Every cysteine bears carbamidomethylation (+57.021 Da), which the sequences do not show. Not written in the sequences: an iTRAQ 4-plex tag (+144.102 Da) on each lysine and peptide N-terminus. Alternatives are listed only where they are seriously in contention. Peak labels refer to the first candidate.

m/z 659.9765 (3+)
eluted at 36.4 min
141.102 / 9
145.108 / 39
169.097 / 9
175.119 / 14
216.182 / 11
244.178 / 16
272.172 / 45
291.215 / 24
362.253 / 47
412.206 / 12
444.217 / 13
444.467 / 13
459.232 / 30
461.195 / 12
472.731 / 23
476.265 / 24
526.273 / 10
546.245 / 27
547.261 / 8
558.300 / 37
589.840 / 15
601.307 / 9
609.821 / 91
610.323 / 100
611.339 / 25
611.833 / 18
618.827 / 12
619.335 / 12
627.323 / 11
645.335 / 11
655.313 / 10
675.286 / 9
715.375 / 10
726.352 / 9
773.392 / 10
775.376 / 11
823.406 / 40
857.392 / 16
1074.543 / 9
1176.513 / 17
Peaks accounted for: intact tag 145.11, y1 175.12, y2 272.17, y8-H3PO4^2 412.21, b3 459.23, y8^2 461.20, y5-H3PO4 526.27, y10^2 546.25, b4 558.30, p-H3PO4^3 627.32, b5 645.34, y6-H3PO4 655.31, y7-H3PO4 726.35, b6 773.39, y8-H3PO4 823.41
Call: GEQVSQNGLPAEQGS(ph)PR (almost certain)
Chemical formula: C75[13C]3H129N25[15N]O32P | Precursor error: +0.1 ppm | Matched intensity: 36% | Backbone bonds with an ion: 8 of 16 | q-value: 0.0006 | Source protein: Spectrin beta chain, non-erythrocytic 1 (SPTBN1, Q01082) | Position in protein: 2124-2140 | Species: Homo sapiens | Observed mass: 1976.908 Da

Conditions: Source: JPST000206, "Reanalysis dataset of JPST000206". Taxonomy: Homo sapiens. Recorded for this sample: strain: HCT116; material: cells; extract: IMAC phosphopeptide enrichment; itraq mix: metastatic clone (116, 117) and non-metastatic parent clone (114, 115). Proteolysis was carried out with trypsin. Tandem mass spectra were obtained on LTQ Orbitrap Velos.